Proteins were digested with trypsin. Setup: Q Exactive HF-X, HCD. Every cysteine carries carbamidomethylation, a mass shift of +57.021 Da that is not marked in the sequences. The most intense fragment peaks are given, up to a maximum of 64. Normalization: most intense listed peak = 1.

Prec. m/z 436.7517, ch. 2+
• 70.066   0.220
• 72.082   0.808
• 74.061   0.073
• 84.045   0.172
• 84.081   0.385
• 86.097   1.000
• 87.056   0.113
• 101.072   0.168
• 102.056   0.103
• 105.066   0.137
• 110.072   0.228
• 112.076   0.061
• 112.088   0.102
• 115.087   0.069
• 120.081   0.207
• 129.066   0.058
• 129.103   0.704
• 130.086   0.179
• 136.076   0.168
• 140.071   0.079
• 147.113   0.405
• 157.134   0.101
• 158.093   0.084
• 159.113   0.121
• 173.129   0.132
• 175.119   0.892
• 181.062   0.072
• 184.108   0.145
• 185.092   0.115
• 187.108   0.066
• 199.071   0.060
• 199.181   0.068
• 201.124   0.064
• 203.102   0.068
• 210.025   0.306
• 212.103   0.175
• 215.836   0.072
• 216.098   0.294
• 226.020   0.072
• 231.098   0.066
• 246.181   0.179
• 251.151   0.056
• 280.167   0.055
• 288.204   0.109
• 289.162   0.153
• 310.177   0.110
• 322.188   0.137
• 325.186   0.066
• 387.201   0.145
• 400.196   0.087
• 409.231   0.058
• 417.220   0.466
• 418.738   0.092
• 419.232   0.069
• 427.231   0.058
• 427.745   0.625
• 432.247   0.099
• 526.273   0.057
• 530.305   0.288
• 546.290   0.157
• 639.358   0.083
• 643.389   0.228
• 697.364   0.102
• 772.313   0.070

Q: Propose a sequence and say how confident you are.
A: {"QTLIQNR": "99%"}

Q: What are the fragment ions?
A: imm(T) (74.06) | imm(Q-NH3) (84.05) | imm(L/I) (86.10) | imm(N) (87.06) | a1 (101.07) | imm(R-NH3) (112.09) | y1-NH3 (158.09) | y1 (175.12) | b2-H2O (212.10) | y2 (289.16) | b3-H2O (325.19) | y3-NH3 (400.20) | y3 (417.22) | parent-H2O++ (427.75) | y4 (530.31) | y5 (643.39)

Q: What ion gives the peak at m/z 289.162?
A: For m/z 289.162, the assignment is y2: the last 2 residues (NR), charge 1+.

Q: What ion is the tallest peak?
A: m/z 86.097 is due to imm(L/I), that is, the immonium ion of leucine or isoleucine.

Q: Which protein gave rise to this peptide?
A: Novel cap binding protein nCBP (nCBP, D8LBW9), residues 93 to 99.

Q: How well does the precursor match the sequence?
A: Theoretical m/z 436.7511; mass error +1.5 ppm.